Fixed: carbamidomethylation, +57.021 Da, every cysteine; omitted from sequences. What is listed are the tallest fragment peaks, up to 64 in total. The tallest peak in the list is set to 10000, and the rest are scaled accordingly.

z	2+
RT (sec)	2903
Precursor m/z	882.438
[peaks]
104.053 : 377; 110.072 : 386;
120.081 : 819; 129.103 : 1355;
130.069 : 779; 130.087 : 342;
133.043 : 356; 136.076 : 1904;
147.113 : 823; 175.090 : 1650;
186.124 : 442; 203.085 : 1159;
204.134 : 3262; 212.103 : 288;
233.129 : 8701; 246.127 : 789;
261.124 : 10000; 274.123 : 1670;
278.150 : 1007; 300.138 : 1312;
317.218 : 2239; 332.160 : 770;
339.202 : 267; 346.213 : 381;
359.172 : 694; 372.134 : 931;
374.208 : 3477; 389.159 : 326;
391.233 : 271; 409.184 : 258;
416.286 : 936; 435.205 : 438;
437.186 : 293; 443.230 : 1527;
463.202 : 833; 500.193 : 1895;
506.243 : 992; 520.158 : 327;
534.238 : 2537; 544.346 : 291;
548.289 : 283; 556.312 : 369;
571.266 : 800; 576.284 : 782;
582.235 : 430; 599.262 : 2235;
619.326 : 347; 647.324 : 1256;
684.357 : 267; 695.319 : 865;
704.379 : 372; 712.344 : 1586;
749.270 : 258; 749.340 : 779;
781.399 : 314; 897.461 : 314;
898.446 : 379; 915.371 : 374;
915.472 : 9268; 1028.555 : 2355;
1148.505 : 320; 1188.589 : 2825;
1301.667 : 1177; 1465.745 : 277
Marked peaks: 104.053 is imm. M | 129.103 is y1-H2O | 130.087 is y1-NH3 | 133.043 is imm. C(cam) | 136.076 is imm. Y | 147.113 is y1 | 175.090 is a2 | 186.124 is y2-H2O | 203.085 is b2 | 204.134 is y2 | 300.138 is b3 | 317.218 is y3 | 332.160 is int(APY) | 372.134 is int(PNC) | 374.208 is int(PYL) | 416.286 is y4 | 435.205 is a4 | 437.186 is int(YLC) | 463.202 is b4 | 500.193 is int(PNCQ) | 534.238 is int(PYLC) | 544.346 is y5 | 548.289 is a5 | 576.284 is b5 | 599.262 is int(PNCQV) | 647.324 is int(PYLCL) | 704.379 is y6 | 712.344 is int(PNCQVL) | 781.399 is y13++ | 898.446 is y8-NH3 | 915.472 is y8 | 1028.555 is y9 | 1188.589 is y10 | 1301.667 is y11
Peptide: MAPYLCLPNCQVLGK
Estimated probability: 0.99
Molecular formula: C77H126N20O21S3; Share of listed intensity explained: 59%; Cleavages seen: 12 of 14; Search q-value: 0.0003; Precursor neutral mass: 1762.861 Da; Residues whose order the peaks leave open: M1-A2, P8-N9

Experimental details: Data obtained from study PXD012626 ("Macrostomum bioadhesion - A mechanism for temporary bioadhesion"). The sample was sourced from Macrostomum lignano. Sample conditions: strain: DV1; material: tail tissue; extract: deglycosylated. The sample was digested using trypsin. How were the spectra acquired? On Q Exactive, using HCD.